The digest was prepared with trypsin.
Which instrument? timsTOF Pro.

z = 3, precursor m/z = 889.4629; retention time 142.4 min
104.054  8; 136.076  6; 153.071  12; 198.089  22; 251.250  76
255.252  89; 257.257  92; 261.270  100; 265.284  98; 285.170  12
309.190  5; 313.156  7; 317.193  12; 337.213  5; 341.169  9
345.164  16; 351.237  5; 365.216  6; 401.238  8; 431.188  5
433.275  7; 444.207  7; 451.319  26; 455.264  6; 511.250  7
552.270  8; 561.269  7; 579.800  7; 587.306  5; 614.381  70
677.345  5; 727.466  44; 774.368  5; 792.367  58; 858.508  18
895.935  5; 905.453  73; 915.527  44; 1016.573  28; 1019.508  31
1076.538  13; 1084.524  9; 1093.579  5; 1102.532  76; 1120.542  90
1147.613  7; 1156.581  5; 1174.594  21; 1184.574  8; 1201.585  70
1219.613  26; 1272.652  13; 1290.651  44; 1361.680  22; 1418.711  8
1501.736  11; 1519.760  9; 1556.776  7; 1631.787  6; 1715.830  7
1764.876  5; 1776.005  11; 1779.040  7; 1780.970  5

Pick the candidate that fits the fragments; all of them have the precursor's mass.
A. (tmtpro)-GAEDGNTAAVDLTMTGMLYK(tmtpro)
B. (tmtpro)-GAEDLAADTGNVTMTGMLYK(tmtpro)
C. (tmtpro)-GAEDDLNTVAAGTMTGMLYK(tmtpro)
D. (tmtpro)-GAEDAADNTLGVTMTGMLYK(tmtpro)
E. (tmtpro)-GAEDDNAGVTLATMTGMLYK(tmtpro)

C

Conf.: firm, 99%
Peak assignments:
  1120.542 b8
  1102.532 b8-H2O
  905.453 b6
  1201.585 b9-H2O
  614.381 y2
  792.367 b5
  1290.651 b10
  915.527 y5
  727.466 y3
  1019.508 b7
  1016.573 y6
  451.319 y1
  1219.613 b9
  1361.680 b11
  858.508 y4
  1272.652 b10-H2O
  1501.736 b13-H2O
  1519.760 b13
  1418.711 b12
  104.054 imm M
  444.207 int. DLNT
  1147.613 y7
  433.275 b2
  136.076 imm Y
  677.345 b4
  774.368 b5-H2O